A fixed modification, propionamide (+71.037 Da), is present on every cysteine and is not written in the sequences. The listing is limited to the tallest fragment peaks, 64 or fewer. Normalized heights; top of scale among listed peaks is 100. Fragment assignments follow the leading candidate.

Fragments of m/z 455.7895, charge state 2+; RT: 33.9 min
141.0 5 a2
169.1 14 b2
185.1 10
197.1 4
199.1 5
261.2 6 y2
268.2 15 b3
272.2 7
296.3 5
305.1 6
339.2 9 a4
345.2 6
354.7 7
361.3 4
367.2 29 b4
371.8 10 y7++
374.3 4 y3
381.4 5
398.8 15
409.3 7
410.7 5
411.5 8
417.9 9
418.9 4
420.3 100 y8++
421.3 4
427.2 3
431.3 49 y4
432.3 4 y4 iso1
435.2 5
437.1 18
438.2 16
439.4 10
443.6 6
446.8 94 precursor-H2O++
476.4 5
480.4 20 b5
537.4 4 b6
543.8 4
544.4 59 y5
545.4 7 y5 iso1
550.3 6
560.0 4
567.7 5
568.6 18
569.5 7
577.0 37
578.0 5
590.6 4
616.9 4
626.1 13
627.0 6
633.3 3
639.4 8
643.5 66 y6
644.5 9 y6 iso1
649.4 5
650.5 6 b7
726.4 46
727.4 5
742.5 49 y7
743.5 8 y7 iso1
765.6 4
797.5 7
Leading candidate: APVVLGLNK 0.99
Chemical formula: C42H75N11O11
Calculated monoisotopic mass: 909.5648 Da
Share of listed intensity explained: 61%
Backbone bonds with an ion: 7 of 8
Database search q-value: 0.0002
Precursor neutral mass: 909.564 Da
Order not shown by the fragments: N8-K9

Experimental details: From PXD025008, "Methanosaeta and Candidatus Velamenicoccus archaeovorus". Experimental condition: run type: fraction series; organism: Methanosaeta and Candidatus Velamenicoccus archaeovorus (enrichment culture); material: cells; medium: methanogenic medium with limonene as carbon source; extract: 10 000 S pellet (10kS cells); fraction: gel slice 02. Proteolysis was carried out with trypsin. Instrument: LTQ Orbitrap Velos; fragmentation: CID. Fragment masses are of low resolution, good to about 0.5 m/z.